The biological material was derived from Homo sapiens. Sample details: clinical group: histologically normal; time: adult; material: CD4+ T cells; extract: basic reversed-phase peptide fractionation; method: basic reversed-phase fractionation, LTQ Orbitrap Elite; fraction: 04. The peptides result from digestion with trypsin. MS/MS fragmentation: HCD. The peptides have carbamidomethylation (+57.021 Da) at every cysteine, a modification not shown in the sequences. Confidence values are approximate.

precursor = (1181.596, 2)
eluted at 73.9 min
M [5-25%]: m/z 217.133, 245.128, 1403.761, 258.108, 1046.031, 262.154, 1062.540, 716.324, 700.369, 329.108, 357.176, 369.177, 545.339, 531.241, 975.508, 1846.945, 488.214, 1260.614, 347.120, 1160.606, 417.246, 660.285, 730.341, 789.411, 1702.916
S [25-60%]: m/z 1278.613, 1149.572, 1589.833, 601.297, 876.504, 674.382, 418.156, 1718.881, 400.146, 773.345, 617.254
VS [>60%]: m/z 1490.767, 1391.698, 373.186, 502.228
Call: [+43.0058]-LDPFQEVVLESSSVDELREK
Confidence: very high
Could also be: none in contention
Intensity explained: 75% | Cleavages seen: 14 of 19 | Source protein: Ubiquitin carboxyl-terminal hydrolase 47 (USP47, Q96K76) | Observed mass: 2361.177 Da
Ions assigned: internal PF-CO 217.133, internal PF 245.128, internal QE 258.108, internal QEV 357.176, b3 369.177, internal PFQ 373.186, internal DPFQ 488.214, internal PFQE 502.228, y4 545.339, internal PFQEV 601.297, y5 674.382, internal PFQEVV 700.369, b6 773.345, y6 789.411, y8 975.508, y18 2+ 1046.031, y9 1062.540, y10 1149.572, y11-H2O 1260.614, y11 1278.613, y12 1391.698, y13 1490.767, y14 1589.833, y15 1718.881, y16 1846.945